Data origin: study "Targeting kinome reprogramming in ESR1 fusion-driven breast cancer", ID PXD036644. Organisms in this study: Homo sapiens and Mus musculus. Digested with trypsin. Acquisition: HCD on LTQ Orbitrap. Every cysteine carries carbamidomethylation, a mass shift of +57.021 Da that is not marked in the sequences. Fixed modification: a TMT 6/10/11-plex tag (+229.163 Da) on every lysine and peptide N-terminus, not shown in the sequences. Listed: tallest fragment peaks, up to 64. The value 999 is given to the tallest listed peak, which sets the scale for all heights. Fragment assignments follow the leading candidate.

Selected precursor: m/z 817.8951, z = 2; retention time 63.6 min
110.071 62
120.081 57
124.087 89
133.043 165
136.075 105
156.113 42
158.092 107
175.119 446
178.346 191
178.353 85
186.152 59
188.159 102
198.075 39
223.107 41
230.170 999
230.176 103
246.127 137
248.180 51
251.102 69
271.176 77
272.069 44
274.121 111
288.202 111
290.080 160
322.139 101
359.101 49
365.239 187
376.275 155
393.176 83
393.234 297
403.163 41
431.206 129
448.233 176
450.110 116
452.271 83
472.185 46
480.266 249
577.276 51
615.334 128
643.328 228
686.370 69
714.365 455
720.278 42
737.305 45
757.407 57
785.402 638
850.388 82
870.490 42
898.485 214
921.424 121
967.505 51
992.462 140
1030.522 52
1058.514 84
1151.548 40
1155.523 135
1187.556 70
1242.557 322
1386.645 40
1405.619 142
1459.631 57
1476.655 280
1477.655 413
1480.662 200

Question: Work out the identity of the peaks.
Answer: 175.12 is y1, 288.20 is y2, 448.23 is y3, 577.28 is y4, 737.31 is y5, 850.39 is y6, 921.42 is y7, 992.46 is y8, 1155.52 is y9, 1242.56 is y10, 393.23 is b1, 480.27 is b2, 643.33 is b3, 714.37 is b4, 785.40 is b5, 898.49 is b6, 1058.51 is b7, 1187.56 is b8, 158.09 is y1-17, 271.18 is y2-17, 431.21 is y3-17, 720.28 is y5-17, 365.24 is a1, 452.27 is a2, 615.33 is a3, 686.37 is a4, 757.41 is a5, 870.49 is a6, 1030.52 is a7, 223.11 is int(SY-28), 246.13 is int(LC-28), 251.10 is int(SY), 272.07 is int(CE-18), 274.12 is int(LC), 290.08 is int(CE), 322.14 is int(SYA), 393.18 is int(SYAA), 403.16 is int(LCE), 450.11 is int(CEC), 133.04 is immonium C(cam), 136.08 is immonium Y, 230.17 is whole tag

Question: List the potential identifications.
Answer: YSYAALCECLR
How sure: 99%

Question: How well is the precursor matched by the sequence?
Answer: Calculation gives m/z 817.8970, hence an error of -2.4 ppm.

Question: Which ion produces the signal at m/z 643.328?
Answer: It is b3 at m/z 643.328: the first 3 residues (YSY), charge 1+.

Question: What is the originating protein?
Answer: NudC domain-containing protein 1 (NUDCD1, Q96RS6, Homo sapiens), residues 505 to 515; the same sequence is also encoded elsewhere (other genes: 1).